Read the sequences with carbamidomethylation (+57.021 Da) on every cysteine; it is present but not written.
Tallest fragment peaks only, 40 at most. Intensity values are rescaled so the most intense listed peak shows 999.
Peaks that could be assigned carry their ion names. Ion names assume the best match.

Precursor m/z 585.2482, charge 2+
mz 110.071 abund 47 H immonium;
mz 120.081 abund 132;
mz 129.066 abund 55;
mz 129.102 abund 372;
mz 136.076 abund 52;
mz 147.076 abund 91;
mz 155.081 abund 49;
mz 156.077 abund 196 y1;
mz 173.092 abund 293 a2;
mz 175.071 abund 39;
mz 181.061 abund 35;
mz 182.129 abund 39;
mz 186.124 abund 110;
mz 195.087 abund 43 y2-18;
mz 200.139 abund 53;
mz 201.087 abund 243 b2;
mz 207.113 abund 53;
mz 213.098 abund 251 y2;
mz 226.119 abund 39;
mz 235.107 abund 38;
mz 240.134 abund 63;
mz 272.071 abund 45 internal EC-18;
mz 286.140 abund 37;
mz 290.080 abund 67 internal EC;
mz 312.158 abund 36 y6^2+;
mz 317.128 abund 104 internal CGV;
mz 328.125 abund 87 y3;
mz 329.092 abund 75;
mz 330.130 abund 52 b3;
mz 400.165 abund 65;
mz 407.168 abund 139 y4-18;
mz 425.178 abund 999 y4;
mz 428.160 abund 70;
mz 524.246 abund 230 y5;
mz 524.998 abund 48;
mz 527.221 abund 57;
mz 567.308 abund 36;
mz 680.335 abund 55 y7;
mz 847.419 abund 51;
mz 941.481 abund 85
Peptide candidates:
- AEECGVVPDGH (99%)
Molecular formula: C47H72N14O19S | Precursor mass error: -0.0 ppm | Backbone bonds with an ion: 9 of 10 | Protein: Peptidase M16 N-terminal domain-containing protein (ucr-2.3, Q9TZ33) | Species: Caenorhabditis elegans | Neutral mass: 1168.482 Da | Specificity: one end was not made by the enzyme

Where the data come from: The sample was prepared from Caenorhabditis elegans. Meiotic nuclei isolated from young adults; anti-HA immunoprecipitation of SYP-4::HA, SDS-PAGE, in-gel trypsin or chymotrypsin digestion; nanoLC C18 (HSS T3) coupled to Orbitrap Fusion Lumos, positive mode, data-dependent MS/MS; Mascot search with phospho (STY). Conditions of this sample: strain: syp-4::ha(ie29); gfp::cosa-1(meIs8); genotype: HA-tagged SYP-4, GFP-tagged COSA-1; material: meiotic nuclei from germline; time: young adult (48 hours after L1); medium: peptone-enriched nematode growth medium with E. coli OP50; treatment: bait: anti-HA antibody (SYP-4::HA); extract: anti-HA immunoprecipitation, in-gel digestion. For digestion, chymotrypsin was used.